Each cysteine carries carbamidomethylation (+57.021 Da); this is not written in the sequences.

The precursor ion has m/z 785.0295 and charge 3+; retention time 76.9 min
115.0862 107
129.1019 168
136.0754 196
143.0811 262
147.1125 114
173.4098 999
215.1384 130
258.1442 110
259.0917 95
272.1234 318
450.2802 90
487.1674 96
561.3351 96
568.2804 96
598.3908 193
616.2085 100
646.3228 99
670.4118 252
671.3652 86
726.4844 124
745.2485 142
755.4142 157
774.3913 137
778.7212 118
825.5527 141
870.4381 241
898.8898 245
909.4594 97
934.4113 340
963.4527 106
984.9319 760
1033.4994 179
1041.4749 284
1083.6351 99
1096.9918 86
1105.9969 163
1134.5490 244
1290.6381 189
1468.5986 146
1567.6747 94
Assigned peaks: 147.1125 -> y1, 450.2802 -> y3, 1468.5986 -> y11, 1567.6747 -> y12, 898.8898 -> y14++, 934.4113 -> y15++, 984.9319 -> y16++, 1041.4749 -> y17++, 1105.9969 -> y18++, 143.0811 -> b2, 272.1234 -> b3, 129.1019 -> y1-H2O, 1096.9918 -> y18-H2O++, 115.0862 -> a2
Match: AAELTATQVEEEEEEEDFRK (0.90)
Chemical formula: C98H153N25O42
Matched intensity: 41%
Backbone bonds with an ion: 9 of 19
From protein: WD repeat and HMG-box DNA-binding protein 1 (WDHD1, O75717)
Location: 820-839
Precursor neutral mass: 2352.067 Da

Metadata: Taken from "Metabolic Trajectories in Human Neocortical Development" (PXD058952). Species of origin: Homo sapiens. Peptides were generated by digestion with trypsin. Instrument: Orbitrap Fusion; fragmentation: HCD.